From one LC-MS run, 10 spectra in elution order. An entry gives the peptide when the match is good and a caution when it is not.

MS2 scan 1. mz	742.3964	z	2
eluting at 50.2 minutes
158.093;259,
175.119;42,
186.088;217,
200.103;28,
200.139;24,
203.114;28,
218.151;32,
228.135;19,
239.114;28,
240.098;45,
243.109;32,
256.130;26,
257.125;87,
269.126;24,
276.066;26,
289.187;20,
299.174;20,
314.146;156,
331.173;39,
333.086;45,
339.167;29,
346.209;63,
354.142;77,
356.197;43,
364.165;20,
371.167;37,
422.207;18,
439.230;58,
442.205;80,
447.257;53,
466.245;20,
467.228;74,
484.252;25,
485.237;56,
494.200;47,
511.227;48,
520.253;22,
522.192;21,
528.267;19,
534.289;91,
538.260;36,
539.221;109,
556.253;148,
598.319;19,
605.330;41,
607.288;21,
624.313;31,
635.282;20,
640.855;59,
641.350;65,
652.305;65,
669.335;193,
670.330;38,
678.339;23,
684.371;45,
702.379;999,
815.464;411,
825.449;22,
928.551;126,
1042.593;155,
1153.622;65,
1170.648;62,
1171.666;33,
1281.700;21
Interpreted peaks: 218.151 y(2) +AK, 289.187 y(3) +A, 346.209 y(4) +G, 447.257 y(5) +T, 534.289 y(6) +S, 605.330 y(7) +A, 702.379 y(8) +P, 815.464 y(9) +I, 928.551 y(10) +I, 1042.593 y(11) +N, 1170.648 y(12) +Q, 186.088 b(2) +[+57.0215]-GA, 314.146 b(3) +Q, 442.205 b(4) +Q, 556.253 b(5) +N, 669.335 b(6) +I, 200.139 y(2)-H2O, 684.371 y(8)-H2O, 1153.622 y(12)-NH3, 640.855 y(13)-H2O²⁺, 641.350 y(13)-NH3²⁺, 539.221 b(5)-NH3, 652.305 b(6)-NH3, 158.093 a(2), 200.103 AQ internal, 228.135 NI internal, 243.109 QN internal, 256.130 PAS internal, 257.125 QQ internal, 371.167 QQN internal, 484.252 QQNI internal, 485.237 PASTGA internal
Hits:
1. [+57.0215]-GAQQNIIPASTGAAK 0.75

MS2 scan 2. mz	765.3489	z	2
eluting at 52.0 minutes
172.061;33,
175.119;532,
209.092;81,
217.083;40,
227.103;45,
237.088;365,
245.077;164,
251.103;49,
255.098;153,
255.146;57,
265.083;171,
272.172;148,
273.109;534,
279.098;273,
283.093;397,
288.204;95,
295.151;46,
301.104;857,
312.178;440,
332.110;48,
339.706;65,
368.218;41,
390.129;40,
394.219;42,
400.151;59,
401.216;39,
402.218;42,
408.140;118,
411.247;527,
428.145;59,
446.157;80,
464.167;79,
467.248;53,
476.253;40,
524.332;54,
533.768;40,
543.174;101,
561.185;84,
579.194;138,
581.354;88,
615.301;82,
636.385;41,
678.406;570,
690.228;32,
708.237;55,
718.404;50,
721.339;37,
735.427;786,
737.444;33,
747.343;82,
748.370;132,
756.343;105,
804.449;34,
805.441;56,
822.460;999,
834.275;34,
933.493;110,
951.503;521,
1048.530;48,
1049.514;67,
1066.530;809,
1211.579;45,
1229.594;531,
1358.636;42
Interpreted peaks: 175.119 y(1) +R, 312.178 y(2) +H, 411.247 y(3) +V, 524.332 y(4) +I, 581.354 y(5) +G, 678.406 y(6) +P, 339.706 y(6)²⁺, 735.427 y(7) +G, 368.218 y(7)²⁺, 822.460 y(8) +S, 951.503 y(9) +E, 476.253 y(9)²⁺, 1066.530 y(10) +D, 533.768 y(10)²⁺, 1229.594 y(11) +Y, 615.301 y(11)²⁺, 1358.636 y(12) +E, 172.061 b(1) +[+42.0106]-E, 301.104 b(2) +E, 464.167 b(3) +Y, 579.194 b(4) +D, 708.237 b(5) +E, 295.151 y(2)-NH3, 394.219 y(3)-NH3, 718.404 y(7)-NH3, 804.449 y(8)-H2O, 805.441 y(8)-NH3, 933.493 y(9)-H2O, 467.248 y(9)-H2O²⁺, 1211.579 y(11)-H2O, 283.093 b(2)-H2O, 446.157 b(3)-H2O, 561.185 b(4)-H2O, 690.228 b(5)-H2O, 834.275 b(7)-H2O, 273.109 a(2), 756.343 precursor-H2O²⁺, 217.083 ES internal, 245.077 DE internal, 251.103 YD-CO internal, 279.098 YD internal, 332.110 DES internal, 390.129 EYD-H2O internal, 408.140 EYD internal
Hits:
1. [+42.0106]-EEYDESGPGIVHR 0.90
PTMs: acetylation on the N-terminus | Bond coverage: 12 of 12

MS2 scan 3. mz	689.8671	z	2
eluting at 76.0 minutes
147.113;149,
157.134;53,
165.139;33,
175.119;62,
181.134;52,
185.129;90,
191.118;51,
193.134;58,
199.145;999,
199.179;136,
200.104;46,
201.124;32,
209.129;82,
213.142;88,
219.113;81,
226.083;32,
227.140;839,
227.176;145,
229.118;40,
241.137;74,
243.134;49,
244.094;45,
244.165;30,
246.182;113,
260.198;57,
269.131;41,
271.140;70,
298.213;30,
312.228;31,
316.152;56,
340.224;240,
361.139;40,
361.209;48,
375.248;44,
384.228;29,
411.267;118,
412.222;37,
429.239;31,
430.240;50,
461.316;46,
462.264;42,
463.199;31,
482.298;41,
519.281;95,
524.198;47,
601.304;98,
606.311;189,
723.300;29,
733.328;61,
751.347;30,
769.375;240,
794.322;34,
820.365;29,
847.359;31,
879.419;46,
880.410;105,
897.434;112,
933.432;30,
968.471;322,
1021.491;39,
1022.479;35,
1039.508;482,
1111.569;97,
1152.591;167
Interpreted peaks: 147.113 y(1) +K, 246.182 y(2) +V, 361.209 y(3) +D, 519.281 y(5) +GT, 606.311 y(6) +S, 769.375 y(7) +Y, 897.434 y(8) +Q, 968.471 y(9) +A, 1039.508 y(10) +A, 1152.591 y(11) +I, 227.140 b(2) +[+42.0106]-AL, 340.224 b(3) +I, 482.298 b(5) +AA, 879.419 y(8)-H2O, 880.410 y(8)-NH3, 1021.491 y(10)-H2O, 1022.479 y(10)-NH3, 209.129 b(2)-H2O, 199.145 a(2), 312.228 a(3), 157.134 IA-CO internal, 185.129 IA internal, 199.179 LI-CO internal, 200.104 AQ internal, 227.176 LI internal, 271.140 AAQ internal, 298.213 LIA internal, 316.152 TDV internal, 361.139 SGTD internal, 384.228 IAAQ internal
Hits:
1. [+42.0106]-ALIAAQYSGTDVK 0.85
PTMs: acetylation on the N-terminus | Bond coverage: 10 of 12

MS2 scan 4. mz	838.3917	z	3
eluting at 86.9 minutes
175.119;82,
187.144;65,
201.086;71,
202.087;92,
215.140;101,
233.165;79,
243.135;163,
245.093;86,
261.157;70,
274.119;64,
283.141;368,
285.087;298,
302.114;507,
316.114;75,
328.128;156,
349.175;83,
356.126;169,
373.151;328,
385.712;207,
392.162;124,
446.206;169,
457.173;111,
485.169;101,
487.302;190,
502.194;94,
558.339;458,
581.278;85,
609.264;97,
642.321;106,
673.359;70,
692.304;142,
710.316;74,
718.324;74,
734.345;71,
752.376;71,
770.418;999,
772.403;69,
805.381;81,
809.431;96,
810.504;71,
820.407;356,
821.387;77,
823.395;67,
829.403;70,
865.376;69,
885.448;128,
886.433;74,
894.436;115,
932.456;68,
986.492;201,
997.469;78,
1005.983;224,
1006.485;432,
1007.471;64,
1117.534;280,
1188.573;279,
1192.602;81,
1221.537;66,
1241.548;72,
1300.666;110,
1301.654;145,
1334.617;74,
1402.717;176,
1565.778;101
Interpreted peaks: 487.302 y(4), 558.339 y(5) +A, 673.359 y(6) +D, 770.418 y(7) +P, 385.712 y(7)²⁺, 885.448 y(8) +D, 986.492 y(9) +T, 1117.534 y(10) +M, 1188.573 y(11) +A, 1301.654 y(12) +L, 1402.717 y(13) +T, 1565.778 y(14) +Y, 1005.983 y(18)²⁺, 302.114 b(2) +WD, 373.151 b(3) +A, 502.194 b(4) +E, 642.321 y(12)-H2O²⁺, 997.469 y(18)-NH3²⁺, 274.119 a(2), 187.144 TL-CO internal, 201.086 AE internal, 215.140 TL internal, 283.141 PGQ internal, 316.114 DAE internal, 446.206 PGQY internal, 609.264 PGQYY internal, 710.316 PGQYYT internal, 1006.485 y(18)²⁺ M+1
Hits:
1. WDAEPGQYYTLAMTDPDAPSRK picked at isotope +1 0.99
PTMs: none | Bond coverage: 14 of 21

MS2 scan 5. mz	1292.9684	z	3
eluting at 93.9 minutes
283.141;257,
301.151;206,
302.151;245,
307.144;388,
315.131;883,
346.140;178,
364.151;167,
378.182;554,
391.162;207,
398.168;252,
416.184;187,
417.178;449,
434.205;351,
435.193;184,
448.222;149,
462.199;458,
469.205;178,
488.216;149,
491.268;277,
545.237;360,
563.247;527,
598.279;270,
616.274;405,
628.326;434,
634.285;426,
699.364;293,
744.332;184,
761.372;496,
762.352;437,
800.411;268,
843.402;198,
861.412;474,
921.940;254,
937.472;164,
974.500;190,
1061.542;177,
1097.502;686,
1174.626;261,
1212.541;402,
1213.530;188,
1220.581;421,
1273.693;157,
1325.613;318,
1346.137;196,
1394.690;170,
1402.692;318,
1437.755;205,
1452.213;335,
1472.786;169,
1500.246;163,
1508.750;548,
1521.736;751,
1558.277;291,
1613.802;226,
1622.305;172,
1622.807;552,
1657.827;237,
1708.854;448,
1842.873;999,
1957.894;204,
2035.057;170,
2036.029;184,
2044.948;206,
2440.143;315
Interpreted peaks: 307.144 y(2) +C[+57.0215]K, 378.182 y(3) +A, 491.268 y(4) +I, 628.326 y(5) +H, 699.364 y(6) +A, 800.411 y(7) +T, 937.472 y(8) +H, 1097.502 y(9) +C[+57.0215], 1212.541 y(10) +D, 1325.613 y(11) +L, 1521.736 y(13) +PV, 761.372 y(13)²⁺, 1842.873 y(16) +GYT, 921.940 y(16)²⁺, 1957.894 y(17) +N[+0.9840], 2044.948 y(18) +S, 2440.143 y(22), 1220.581 y(22)²⁺, 1346.137 y(24)²⁺ +NH, 1452.213 y(26)²⁺ +VL, 1508.750 y(27)²⁺ +I, 1558.277 y(28)²⁺ +V, 1622.305 y(29)²⁺ +Q, 1657.827 y(30)²⁺ +A, 315.131 b(4), 462.199 b(5) +F, 563.247 b(6) +T, 634.285 b(7) +A, 762.352 b(8) +Q, 861.412 b(9) +V, 974.500 b(10) +I, 1437.755 b(14), 1500.246 y(27)-NH3²⁺, 1613.802 y(29)-NH3²⁺, 545.237 b(6)-H2O, 616.274 b(7)-H2O, 744.332 b(8)-H2O, 843.402 b(9)-H2O, 434.205 a(5), 283.141 PGQ internal, 301.151 TAQ internal, 346.140 DFT-H2O internal, 364.151 DFT internal, 448.222 FTAQ internal, 488.216 VLDC[+57.0215] internal, 1622.807 y(29)²⁺ M+1
Hits:
1. GAADFTAQVIVLNHPGQISN[+0.9840]GYTPVLDC[+57.0215]HTAHIAC[+57.0215]K 0.98
PTMs: deamidation on N20, carbamidomethylation on C28 and carbamidomethylation on C35 | Bond coverage: 23 of 35

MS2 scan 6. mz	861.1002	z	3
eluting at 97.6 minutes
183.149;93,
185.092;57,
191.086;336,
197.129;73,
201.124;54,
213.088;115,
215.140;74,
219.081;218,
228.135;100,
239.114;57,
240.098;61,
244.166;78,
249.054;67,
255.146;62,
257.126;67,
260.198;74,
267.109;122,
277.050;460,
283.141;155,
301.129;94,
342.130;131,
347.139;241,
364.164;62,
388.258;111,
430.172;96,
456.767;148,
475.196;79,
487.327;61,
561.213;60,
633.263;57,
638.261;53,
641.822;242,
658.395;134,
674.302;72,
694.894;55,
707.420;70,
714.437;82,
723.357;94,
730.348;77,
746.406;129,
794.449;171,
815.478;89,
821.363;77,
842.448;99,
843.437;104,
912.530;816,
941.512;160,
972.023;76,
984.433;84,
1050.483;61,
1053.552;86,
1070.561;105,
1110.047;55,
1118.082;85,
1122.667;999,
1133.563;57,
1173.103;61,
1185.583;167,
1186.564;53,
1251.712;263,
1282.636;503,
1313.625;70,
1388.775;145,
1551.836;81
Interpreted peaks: 714.437 y(6), 815.478 y(7) +T, 912.530 y(8) +P, 456.767 y(8)²⁺, 1122.667 y(10) +PI, 1251.712 y(11) +E, 1388.775 y(12) +H, 694.894 y(12)²⁺, 1551.836 y(13) +Y, 972.023 y(16)²⁺ +FLM, 1053.552 y(17)²⁺ +Y, 219.081 b(2) +M[+15.9949]A, 347.139 b(3) +Q, 475.196 b(4) +Q, 638.261 b(5) +Y, 1173.103 y(19)-NH3²⁺, 283.141 b(3)-CH4SO, 191.086 a(2), 228.135 VQ internal, 239.114 HE-CO internal, 257.126 QQ internal, 267.109 HE internal, 301.129 YH internal, 364.164 HEP internal, 430.172 YHE internal, 561.213 MYHE internal
Hits:
1. M[+15.9949]AQQYFLMYHEPIPTAQLVQR picked at isotope +1 0.99
PTMs: oxidation on M1 | Bond coverage: 11 of 20

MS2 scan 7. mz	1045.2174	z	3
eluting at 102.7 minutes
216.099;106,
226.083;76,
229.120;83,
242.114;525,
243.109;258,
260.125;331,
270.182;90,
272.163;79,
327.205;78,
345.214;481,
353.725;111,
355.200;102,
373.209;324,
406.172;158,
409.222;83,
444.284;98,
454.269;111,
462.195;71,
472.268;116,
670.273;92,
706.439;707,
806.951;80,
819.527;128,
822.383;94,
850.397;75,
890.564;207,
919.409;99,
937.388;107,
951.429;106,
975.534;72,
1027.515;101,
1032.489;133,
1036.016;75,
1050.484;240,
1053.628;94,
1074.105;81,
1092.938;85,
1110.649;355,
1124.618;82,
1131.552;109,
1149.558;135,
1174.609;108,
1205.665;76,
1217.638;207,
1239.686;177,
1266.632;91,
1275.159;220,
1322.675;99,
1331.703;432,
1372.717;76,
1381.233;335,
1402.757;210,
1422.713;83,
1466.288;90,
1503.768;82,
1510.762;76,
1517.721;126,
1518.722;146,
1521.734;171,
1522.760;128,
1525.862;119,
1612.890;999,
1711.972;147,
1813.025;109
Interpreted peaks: 706.439 y(6), 353.725 y(6)²⁺, 819.527 y(7) +L, 890.564 y(8) +A, 1053.628 y(9) +Y, 1110.649 y(10) +G, 1239.686 y(11) +E, 1402.757 y(12) +Y, 1612.890 y(14) +PI, 806.951 y(14)²⁺, 1711.972 y(15) +V, 1813.025 y(16) +T, 975.534 y(17)²⁺ +H, 1217.638 y(23)²⁺, 1275.159 y(24)²⁺ +D, 1331.703 y(25)²⁺ +L, 1381.233 y(26)²⁺ +V, 1466.288 y(28)²⁺ +GI, 260.125 b(3) +TTG, 373.209 b(4) +I, 1422.713 b(15), 1521.734 b(16) +V, 345.214 y(6)-NH3²⁺, 1266.632 y(24)-NH3²⁺, 1372.717 y(26)-NH3²⁺, 242.114 b(3)-H2O, 355.200 b(4)-H2O, 454.269 b(5)-H2O, 1503.768 b(16)-H2O, 1322.675 b(26)-H2O²⁺, 229.120 LD internal, 270.182 GIV internal, 272.163 TGI internal
Hits:
1. TTGIVLDSGD[-18.0106]GVSHTVPIYEGYALPHAILR 0.45
2. TTGIVLDSGDGVS[-18.0106]HTVPIYEGYALPHAILR 0.20
3. TTGIVLDS[-18.0106]GDGVSHTVPIYEGYALPHAILR 0.20
Same sequence; the site is what is uncertain.

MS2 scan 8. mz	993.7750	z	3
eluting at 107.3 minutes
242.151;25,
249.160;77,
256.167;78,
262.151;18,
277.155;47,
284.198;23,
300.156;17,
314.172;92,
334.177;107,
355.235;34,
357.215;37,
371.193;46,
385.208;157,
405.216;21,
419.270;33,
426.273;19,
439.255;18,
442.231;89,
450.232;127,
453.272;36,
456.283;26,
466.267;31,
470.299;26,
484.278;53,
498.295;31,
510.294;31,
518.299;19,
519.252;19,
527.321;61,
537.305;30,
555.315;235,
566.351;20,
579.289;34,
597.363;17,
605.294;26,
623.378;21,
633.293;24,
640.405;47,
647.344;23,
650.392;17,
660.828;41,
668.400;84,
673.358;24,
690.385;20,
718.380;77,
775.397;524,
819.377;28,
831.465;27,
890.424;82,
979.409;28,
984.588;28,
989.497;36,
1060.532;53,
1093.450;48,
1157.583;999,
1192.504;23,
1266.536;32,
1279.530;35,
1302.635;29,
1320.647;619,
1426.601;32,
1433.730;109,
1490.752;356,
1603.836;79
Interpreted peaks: 262.151 y(2) +SR, 519.252 y(5) +GEA, 633.293 y(6) +N, 819.377 y(7) +W, 979.409 y(8) +C[+57.0215], 1093.450 y(9) +N, 1279.530 y(10) +W, 1426.601 y(11) +F, 1192.504 y(19)²⁺, 277.155 b(2) +LY, 334.177 b(3) +G, 249.160 a(2)
Hits:
1. LYGIFPDENKC[+57.0215]DVFWNC[+57.0215]WNGEASR picked at isotope +2 0.85
PTMs: carbamidomethylation on C11 and carbamidomethylation on C17 | Bond coverage: 11 of 23

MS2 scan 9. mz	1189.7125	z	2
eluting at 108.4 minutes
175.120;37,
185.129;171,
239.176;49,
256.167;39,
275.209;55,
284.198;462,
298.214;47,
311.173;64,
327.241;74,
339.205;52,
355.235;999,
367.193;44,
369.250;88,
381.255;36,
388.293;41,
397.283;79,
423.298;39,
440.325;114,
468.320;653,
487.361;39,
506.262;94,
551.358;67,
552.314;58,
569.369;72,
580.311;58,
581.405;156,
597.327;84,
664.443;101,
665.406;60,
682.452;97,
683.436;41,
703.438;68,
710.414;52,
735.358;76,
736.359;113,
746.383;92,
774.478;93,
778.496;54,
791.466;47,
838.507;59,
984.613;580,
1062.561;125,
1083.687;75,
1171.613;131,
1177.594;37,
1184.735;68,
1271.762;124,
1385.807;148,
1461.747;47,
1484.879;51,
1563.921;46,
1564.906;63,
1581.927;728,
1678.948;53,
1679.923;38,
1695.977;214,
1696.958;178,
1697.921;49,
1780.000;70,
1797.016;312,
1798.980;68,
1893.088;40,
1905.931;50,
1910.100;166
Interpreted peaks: 275.209 y(2) +KK, 388.293 y(3) +L, 487.361 y(4) +V, 703.438 y(6) +SE, 774.478 y(7) +A, 984.613 y(9) +PI, 1083.687 y(10) +V, 1184.735 y(11) +T, 1271.762 y(12) +S, 1385.807 y(13) +N, 1484.879 y(14) +V, 1581.927 y(15) +P, 791.466 y(15)²⁺, 1695.977 y(16) +N, 1797.016 y(17) +T, 1910.100 y(18) +I, 185.129 b(2) +AI, 284.198 b(3) +V, 355.235 b(4) +A, 468.320 b(5) +I, 581.405 b(6) +I, 682.452 b(7) +T, 1563.921 y(15)-H2O, 1564.906 y(15)-NH3, 1678.948 y(16)-NH3, 1780.000 y(17)-NH3, 1893.088 y(18)-NH3, 664.443 b(7)-H2O, 327.241 a(4), 440.325 a(5), 298.214 AII internal, 311.173 NPV internal, 397.283 IVAI internal, 597.327 PIASEV internal
Hits:
1. AIVAIITNPVNSTVPIASEVLKK picked at isotope +1 0.99
PTMs: none | Bond coverage: 18 of 22

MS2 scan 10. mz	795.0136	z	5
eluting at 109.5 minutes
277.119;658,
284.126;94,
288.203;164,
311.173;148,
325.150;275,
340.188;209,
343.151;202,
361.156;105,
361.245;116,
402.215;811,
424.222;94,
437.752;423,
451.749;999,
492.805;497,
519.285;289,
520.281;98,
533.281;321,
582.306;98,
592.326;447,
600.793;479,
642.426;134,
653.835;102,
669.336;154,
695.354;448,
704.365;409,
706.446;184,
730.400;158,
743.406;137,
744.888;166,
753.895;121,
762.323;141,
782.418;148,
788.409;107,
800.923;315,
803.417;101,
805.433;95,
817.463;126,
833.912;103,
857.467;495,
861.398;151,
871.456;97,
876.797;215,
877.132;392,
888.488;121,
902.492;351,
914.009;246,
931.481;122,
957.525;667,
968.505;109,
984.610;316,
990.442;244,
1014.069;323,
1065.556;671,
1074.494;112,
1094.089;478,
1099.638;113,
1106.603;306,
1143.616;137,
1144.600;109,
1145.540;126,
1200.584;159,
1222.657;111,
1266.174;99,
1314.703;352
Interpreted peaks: 361.245 y(3) +TIK, 642.426 y(6) +PAI, 984.610 y(8) +WR, 492.805 y(8)²⁺, 1099.638 y(9) +D, 743.406 y(12)²⁺ +EEK, 800.923 y(13)²⁺ +D, 857.467 y(14)²⁺ +L, 914.009 y(15)²⁺ +L, 957.525 y(16)²⁺ +S, 1014.069 y(17)²⁺ +L, 1094.089 y(18)²⁺ +C[+57.0215], 1143.616 y(19)²⁺ +V, 1222.657 y(21)²⁺ +GT, 1266.174 y(22)²⁺ +S, 1314.703 y(23)²⁺ +P, 876.797 y(23)³⁺, 277.119 b(2) +FE, 833.912 b(15)-NH3²⁺, 311.173 PNV internal, 361.156 TVC[+57.0215] internal, 592.326 PPLFH internal, 877.132 y(23)³⁺ M+1
Hits:
1. FEPPLFHPNVYPSGTVC[+57.0215]LSLLDEEKDWRPAITIK picked at isotope +2 0.85
PTMs: carbamidomethylation on C17 | Bond coverage: 16 of 33

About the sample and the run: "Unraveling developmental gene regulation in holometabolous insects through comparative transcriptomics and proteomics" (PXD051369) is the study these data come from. The sample was taken from Bombyx mori. Recorded for this sample: material: whole animal; time: pupa, day 3 post-pupation; stage: pupa. Proteolytic enzyme: trypsin. Instrument = Orbitrap Exploris 480; fragmentation = HCD.